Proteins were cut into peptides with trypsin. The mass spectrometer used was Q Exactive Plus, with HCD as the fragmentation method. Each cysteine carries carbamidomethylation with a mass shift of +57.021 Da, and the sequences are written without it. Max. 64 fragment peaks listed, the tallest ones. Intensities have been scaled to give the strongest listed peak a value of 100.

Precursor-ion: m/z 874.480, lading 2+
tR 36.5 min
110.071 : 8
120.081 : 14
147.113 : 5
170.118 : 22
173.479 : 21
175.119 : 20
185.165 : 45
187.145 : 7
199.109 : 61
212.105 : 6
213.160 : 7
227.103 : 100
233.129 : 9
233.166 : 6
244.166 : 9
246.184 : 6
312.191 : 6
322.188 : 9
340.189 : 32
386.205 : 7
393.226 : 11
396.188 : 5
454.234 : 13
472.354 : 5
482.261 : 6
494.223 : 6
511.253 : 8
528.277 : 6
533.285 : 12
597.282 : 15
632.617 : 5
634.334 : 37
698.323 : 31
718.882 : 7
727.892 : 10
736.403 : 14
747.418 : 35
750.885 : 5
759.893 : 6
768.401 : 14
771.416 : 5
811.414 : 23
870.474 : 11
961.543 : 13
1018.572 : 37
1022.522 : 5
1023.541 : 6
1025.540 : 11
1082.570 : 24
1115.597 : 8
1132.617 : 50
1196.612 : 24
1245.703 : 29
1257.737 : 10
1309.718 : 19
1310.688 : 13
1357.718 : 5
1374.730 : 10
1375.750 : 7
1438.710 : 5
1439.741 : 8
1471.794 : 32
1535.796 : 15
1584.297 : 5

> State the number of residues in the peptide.
A total of 15 residues.

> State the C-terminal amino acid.
R, that is, arginine.

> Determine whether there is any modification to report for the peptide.
Yes. Modification list: hydroxyisobutyrylation on K8 and oxidation on M12.

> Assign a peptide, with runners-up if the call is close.
VIPELNGK(+86.04)LTGM(+15.99)AFR, strong

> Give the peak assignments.
* 1132.617 = y10-CH4SO
* 185.165 = a2
* 1018.572 = y9-CH4SO
* 634.334 = y6-CH4SO
* 747.418 = y7-CH4SO
* 340.189 = IPE internal
* 1471.794 = y13-CH4SO
* 698.323 = y6
* 1245.703 = y11-CH4SO
* 1196.612 = y10
* 1082.570 = y9
* 811.414 = y7
* 175.119 = y1
* 597.282 = y5
* 1535.796 = y13
* 736.403 = y13-CH4SO^2
* 120.081 = Imm-F
* 768.401 = y13^2
* 961.543 = y8-CH4SO
* 454.234 = PELN internal
* 533.285 = y5-CH4SO
* 393.226 = y3
* 1025.540 = y8
* 322.188 = y2
* 511.253 = PELNG internal
* 386.205 = NGK(+86.04) internal
* 213.160 = b2
* 759.893 = y13-NH3^2

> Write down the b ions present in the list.
b2.

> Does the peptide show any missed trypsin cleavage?
Missed cleavages: none.

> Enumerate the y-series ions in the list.
y1, y2, y3, y5, y6, y7, y8, y9, y10 and y13.

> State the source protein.
Glyceraldehyde-3-phosphate dehydrogenase (Gapdh, P16858), residues 218 to 232; it is shared, with other genes numbering 3.